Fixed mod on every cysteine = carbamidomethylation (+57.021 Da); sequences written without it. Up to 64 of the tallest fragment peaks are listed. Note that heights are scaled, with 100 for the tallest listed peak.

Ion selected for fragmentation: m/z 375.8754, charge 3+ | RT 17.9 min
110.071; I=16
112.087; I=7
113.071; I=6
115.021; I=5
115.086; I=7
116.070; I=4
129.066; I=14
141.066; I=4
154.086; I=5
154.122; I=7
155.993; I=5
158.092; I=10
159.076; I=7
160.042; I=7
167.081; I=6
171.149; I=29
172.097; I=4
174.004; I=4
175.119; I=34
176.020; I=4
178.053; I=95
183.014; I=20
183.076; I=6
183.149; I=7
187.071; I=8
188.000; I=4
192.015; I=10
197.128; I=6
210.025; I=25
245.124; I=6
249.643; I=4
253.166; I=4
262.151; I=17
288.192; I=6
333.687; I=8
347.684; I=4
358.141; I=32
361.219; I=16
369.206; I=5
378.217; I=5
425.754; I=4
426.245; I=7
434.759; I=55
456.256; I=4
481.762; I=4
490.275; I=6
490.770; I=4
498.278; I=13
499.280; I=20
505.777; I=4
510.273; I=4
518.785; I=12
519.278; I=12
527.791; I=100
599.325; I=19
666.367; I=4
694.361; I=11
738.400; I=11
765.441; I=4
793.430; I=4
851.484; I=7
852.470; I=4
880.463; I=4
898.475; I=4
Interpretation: AGELRTHVSR
Reliability: very high
Mods: none; Cleavages seen: 9 of 9; Organism: Mus musculus
Ions assigned: immonium H 110.071, immonium R-NH3 112.087, b2 129.066, y1-NH3 158.092, internal GE-CO 159.076, y1 175.119, internal GE 187.071, y2-NH3 245.124, y4(2+) 249.643, y2 262.151, y3 361.219, y6(2+) 378.217, y7-H2O(2+) 425.754, y7-NH3(2+) 426.245, y7(2+) 434.759, internal GELR 456.256, y8-H2O(2+) 490.275, y8-NH3(2+) 490.770, y4 498.278, y8(2+) 499.280, y9-H2O(2+) 518.785, y9-NH3(2+) 519.278, y9(2+) 527.791, y5 599.325, y6-NH3 738.400, y7-NH3 851.484

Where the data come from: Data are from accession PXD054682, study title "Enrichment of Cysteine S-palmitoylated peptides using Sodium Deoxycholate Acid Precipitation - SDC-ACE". Organisms in this study: Acyrthosiphon pisum and Mus musculus. Experimental condition: material: tissue membrane protein fraction (pooled TMT mix of six tissues); tmt channels: kidney, heart, brain, liver, brown adipose tissue, white adipose tissue (2 replicates each), tissue mixture; extract: SDC-ACE enriched de-palmitoylated peptides; method: TMTpro labelling, high pH RP fractionation, Orbitrap Exploris 480, HCD; fraction: high pH fraction 01. Proteolytic enzyme: trypsin. Tandem mass spectra were obtained by HCD.